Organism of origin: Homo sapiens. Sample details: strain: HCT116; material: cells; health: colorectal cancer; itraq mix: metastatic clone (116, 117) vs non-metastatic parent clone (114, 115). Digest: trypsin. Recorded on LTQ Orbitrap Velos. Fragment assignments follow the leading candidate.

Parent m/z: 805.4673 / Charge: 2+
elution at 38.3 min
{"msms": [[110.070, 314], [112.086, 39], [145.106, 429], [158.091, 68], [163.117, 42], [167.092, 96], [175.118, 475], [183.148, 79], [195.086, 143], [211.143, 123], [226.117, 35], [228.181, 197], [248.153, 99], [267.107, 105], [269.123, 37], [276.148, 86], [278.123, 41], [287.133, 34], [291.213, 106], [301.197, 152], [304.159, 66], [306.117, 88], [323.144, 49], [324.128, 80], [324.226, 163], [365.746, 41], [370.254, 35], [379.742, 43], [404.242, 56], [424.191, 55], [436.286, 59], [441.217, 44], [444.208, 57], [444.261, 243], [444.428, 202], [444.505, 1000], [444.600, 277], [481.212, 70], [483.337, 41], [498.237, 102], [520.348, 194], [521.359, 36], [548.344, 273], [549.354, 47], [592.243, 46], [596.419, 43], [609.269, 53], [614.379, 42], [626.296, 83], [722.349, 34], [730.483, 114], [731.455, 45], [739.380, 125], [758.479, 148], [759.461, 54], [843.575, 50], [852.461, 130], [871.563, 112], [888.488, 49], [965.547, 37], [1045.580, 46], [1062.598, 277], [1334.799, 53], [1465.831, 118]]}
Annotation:
y1: 175.118
whole tag: 145.106
imm. H: 110.070
y9: 1062.598
b2: 548.344
a2: 520.348
int PIL: 324.226
b4: 758.479
y7: 852.461
y6: 739.380
a4: 730.483
b5: 871.563
y4: 498.237
a1: 248.153
int GHE-H2O: 306.117
b1: 276.148
y5: 626.296
int GHE: 324.128
y4-NH3: 481.212
y1-NH3: 158.091
y2: 304.159
b5++: 436.286
y3-NH3: 424.191
y5-NH3: 609.269
y10: 1334.799
a5: 843.575
int QGH: 323.144
b2 isotope: 549.354
y9-NH3: 1045.580
y3: 441.217
int K[iTRAQ4plex]PIL: 596.419
int K[iTRAQ4plex]PI: 483.337
imm. R-NH3: 112.086
y8: 965.547
a2 isotope: 521.359
y2-NH3: 287.133
y6-NH3: 722.349
Sequence: [iTRAQ4plex]-MK[iTRAQ4plex]PILLQGHER
Probability correct: 0.99
PTMs: an iTRAQ 4-plex tag on the N-terminus and an iTRAQ 4-plex tag on K2; Monoisotopic mass: 1608.9378 Da; Error: -11.0 ppm; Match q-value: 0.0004; Protein's organism: Homo sapiens; Precursor neutral mass: 1608.920 Da